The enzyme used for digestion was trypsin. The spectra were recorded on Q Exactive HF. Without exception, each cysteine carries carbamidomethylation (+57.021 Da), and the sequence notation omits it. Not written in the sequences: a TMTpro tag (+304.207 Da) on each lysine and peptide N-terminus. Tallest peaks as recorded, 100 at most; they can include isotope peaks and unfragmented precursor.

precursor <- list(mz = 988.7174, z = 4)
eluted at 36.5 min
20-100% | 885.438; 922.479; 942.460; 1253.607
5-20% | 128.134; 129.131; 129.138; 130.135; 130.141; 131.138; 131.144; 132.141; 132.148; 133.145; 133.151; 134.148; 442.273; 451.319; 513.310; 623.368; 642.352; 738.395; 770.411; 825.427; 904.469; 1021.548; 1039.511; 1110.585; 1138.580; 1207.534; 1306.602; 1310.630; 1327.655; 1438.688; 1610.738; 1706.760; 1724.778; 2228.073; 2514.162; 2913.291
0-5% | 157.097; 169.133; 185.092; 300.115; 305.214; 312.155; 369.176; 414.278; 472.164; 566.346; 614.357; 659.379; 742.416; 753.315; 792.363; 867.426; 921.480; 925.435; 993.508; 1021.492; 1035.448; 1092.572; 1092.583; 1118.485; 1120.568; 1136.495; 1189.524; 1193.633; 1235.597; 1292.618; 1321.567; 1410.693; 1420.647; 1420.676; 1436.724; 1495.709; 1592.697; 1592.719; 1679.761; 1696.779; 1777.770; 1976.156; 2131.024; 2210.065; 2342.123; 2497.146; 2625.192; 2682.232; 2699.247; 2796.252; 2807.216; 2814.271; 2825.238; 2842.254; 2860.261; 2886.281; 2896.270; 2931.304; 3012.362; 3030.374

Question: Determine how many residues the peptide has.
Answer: 34 residues long.

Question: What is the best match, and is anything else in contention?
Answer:
* HAEQN[+0.9840]GPVDGQGDNPGTQAAEHGADTAVPSDGDK [0.99]

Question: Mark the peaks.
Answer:
- reporter ion, 128.134
- reporter ion, 129.131
- reporter ion, 129.138
- reporter ion, 130.135
- reporter ion, 130.141
- reporter ion, 131.138
- reporter ion, 131.144
- reporter ion, 132.141
- reporter ion, 132.148
- reporter ion, 133.145
- reporter ion, 133.151
- reporter ion, 134.148
- int(PS-CO), 157.097
- int(PS), 185.092
- intact tag, 305.214
- int(PVD), 312.155
- int(N[+0.9840]GPV), 369.176
- a(1), 414.278
- b(1), 442.273
- y(1), 451.319
- int(PSDGD), 472.164
- b(2), 513.310
- y(2), 566.346
- a(3), 614.357
- y(3), 623.368
- b(3), 642.352
- y(4), 738.395
- a(4), 742.416
- b(4), 770.411
- y(5), 825.427
- b(5)-H2O, 867.426
- b(5), 885.438
- y(6)-H2O, 904.469
- y(6), 922.479
- b(6)-NH3, 925.435
- b(6), 942.460
- b(7)-H2O, 1021.492
- y(7), 1021.548
- b(7), 1039.511
- y(8), 1092.583
- a(8), 1110.585
- b(8)-H2O, 1120.568
- b(8), 1138.580
- y(9), 1193.633
- b(9)-H2O, 1235.597
- b(9), 1253.607
- b(10)-H2O, 1292.618
- b(10), 1310.630
- a(11), 1410.693
- b(11)-H2O, 1420.676
- y(12), 1436.724
- b(11), 1438.688
- b(12), 1495.709
- b(13)-H2O, 1592.719
- b(13), 1610.738
- a(14), 1696.779
- b(14)-H2O, 1706.760
- b(14), 1724.778
- y(19), 2131.024
- y(20)-H2O, 2210.065
- y(20), 2228.073
- y(21), 2342.123
- y(23)-NH3, 2497.146
- y(23), 2514.162
- y(24)-NH3, 2625.192
- y(25)-NH3, 2682.232
- y(25), 2699.247
- y(26)-H2O, 2796.252
- y(26), 2814.271
- b(26)-H2O, 2842.254
- b(26), 2860.261
- b(27), 2931.304
- b(28)-H2O, 3012.362
- b(28), 3030.374

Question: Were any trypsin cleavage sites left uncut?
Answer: No, none.

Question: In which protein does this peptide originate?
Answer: Heat shock 70 kDa protein 4 (Hspa4, O88600), residues 799 to 832.